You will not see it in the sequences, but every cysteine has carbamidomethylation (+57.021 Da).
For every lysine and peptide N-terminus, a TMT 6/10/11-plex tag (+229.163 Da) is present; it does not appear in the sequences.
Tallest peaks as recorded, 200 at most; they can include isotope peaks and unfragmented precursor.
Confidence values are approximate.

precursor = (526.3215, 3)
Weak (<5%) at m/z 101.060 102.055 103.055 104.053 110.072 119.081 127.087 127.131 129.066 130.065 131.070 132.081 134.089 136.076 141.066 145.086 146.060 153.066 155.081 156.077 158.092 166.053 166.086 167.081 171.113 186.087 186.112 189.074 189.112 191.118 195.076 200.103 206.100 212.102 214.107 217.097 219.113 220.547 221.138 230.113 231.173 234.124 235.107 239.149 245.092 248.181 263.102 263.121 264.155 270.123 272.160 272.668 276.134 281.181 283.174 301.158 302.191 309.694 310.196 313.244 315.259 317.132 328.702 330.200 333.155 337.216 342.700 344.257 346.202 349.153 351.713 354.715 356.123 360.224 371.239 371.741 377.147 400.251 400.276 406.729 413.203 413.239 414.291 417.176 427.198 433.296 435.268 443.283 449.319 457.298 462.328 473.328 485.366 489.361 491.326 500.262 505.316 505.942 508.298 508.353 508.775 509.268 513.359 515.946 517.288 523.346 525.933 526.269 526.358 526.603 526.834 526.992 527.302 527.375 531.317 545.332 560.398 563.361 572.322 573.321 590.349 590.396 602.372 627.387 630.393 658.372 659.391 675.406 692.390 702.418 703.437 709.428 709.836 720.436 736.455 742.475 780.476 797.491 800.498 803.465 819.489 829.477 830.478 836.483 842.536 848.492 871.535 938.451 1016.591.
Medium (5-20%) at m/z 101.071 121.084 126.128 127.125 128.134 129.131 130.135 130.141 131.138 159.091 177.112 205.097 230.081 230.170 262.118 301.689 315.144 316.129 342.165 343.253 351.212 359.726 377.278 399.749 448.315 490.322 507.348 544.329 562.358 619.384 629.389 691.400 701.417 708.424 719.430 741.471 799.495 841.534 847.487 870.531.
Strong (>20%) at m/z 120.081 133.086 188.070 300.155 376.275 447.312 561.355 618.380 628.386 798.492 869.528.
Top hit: LGLDLGAFNAK
Probability: 99%
Competing matches: none in contention
Mods: only the fixed ones
Elemental formula: C67[13C]8H123N15[15N]2O19
Explained intensity: 53%
Backbone bonds with an ion: 10 of 10
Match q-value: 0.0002
Measured neutral mass: 1575.943 Da
Stretches of unproven order: none
Ions assigned: 101.07 [int(GA-CO)] | 120.08 [immonium F] | 121.08 [immonium F iso1] | 126.13 [reporter] | 127.13 [reporter] | 127.13 [reporter] | 128.13 [reporter] | 129.07 [int(GA)] | 129.13 [reporter] | 130.14 [reporter] | 130.14 [reporter] | 131.14 [reporter] | 158.09 [int(NA-CO)] | 171.11 [int(GL)] | 186.09 [int(NA)] | 191.12 [int(AF-CO)] | 219.11 [int(AF)] | 230.17 [cleaved tag] | 231.17 [cleaved tag iso1] | 234.12 [int(FN-CO)] | 262.12 [int(FN)] | 263.12 [int(FN) iso1] | 272.67 [y_3-NH3 2+] | 276.13 [int(GAF)] | 281.18 [y_3 2+] | 315.26 [a_1] | 333.16 [int(AFN)] | 343.25 [b_1] | 344.26 [b_1 iso1] | 346.20 [y_4-NH3 2+] | 354.72 [y_4 2+] | 376.28 [y_1] | 377.28 [y_1 iso1] | 400.28 [b_2] | 447.31 [y_2] | 448.32 [y_2 iso1] | 449.32 [y_2 iso2] | 485.37 [a_3] | 513.36 [b_3] | 544.33 [y_3-NH3] | 545.33 [y_3-NH3 iso1] | 561.36 [y_3] | 562.36 [y_3 iso1] | 563.36 [y_3 iso2] | 628.39 [b_4] | 629.39 [b_4 iso1] | 630.39 [b_4 iso2] | 691.40 [y_4-NH3] | 708.42 [y_4] | 709.43 [y_4 iso1] | 741.47 [b_5] | 742.48 [b_5 iso1] | 780.48 [b_6-H2O] | 798.49 [b_6] | 799.50 [b_6 iso1] | 800.50 [b_6 iso2] | 836.48 [y_6] | 841.53 [a_7] | 842.54 [a_7 iso1] | 869.53 [b_7] | 870.53 [b_7 iso1] | 871.54 [b_7 iso2] | 1016.59 [b_8]

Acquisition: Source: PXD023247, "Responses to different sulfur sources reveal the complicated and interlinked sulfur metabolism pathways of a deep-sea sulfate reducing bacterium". The origin of the sample is Oceanidesulfovibrio marinus. Sample details: run type: fraction series; strain: CS1; material: cells. enzyme=trypsin. The instrument in this experiment was Q Exactive Plus; ions were fragmented by HCD.